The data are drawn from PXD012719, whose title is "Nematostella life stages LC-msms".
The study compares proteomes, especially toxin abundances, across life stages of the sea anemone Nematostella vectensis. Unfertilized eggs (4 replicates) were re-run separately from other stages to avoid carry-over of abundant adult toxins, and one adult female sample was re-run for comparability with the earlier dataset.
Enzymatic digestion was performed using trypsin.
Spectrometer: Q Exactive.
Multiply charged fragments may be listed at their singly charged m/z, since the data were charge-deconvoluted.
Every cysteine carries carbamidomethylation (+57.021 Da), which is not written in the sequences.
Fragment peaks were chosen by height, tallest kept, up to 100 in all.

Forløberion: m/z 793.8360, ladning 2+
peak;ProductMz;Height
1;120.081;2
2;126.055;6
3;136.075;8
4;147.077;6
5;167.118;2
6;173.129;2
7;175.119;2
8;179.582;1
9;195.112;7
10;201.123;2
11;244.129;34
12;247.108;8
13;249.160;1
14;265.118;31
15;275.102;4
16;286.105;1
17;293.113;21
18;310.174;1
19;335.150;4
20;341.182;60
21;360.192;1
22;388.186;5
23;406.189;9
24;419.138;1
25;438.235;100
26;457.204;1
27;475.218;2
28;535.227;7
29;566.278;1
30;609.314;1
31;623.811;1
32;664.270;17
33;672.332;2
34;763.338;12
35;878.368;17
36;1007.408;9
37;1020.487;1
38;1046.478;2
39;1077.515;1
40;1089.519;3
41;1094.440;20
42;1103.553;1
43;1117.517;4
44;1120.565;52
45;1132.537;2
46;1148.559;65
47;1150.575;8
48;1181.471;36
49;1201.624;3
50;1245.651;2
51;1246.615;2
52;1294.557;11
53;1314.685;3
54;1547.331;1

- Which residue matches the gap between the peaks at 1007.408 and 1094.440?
  Gap of 87.032 observed, consistent with residue mass 87.032 for serine (S).

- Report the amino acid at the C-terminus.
  Arginine, i.e. R.

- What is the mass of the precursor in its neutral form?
  With 1.00728 as the proton mass, (m/z − 1.00728) × 2 = 1585.657 Da.

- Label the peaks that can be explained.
  a2: 265.12
b2: 293.11
y9: 1094.44
y7: 878.37
y5: 664.27
y6: 763.34
y11: 1294.56
y8: 1007.41
y3: 406.19
imm. Y: 136.08
y4: 535.23
b3-H2O: 388.19
b2-H2O: 275.10
y2: 335.15
b4-H2O: 475.22
y1: 175.12
int(SSED): 419.14

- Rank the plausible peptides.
  1. EYLSSEDVEEACR - 99%

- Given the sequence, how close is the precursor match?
  Compared with the calculated m/z (793.8356), the error amounts to +0.5 ppm.

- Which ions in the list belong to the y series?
  y1, y2, y3, y4, y5, y6, y7, y8, y9 and y11.

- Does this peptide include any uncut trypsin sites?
  No missed cleavages.

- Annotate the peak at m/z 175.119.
  Assignment for m/z 175.119: y1, i.e. the last residue (R), charge 1+.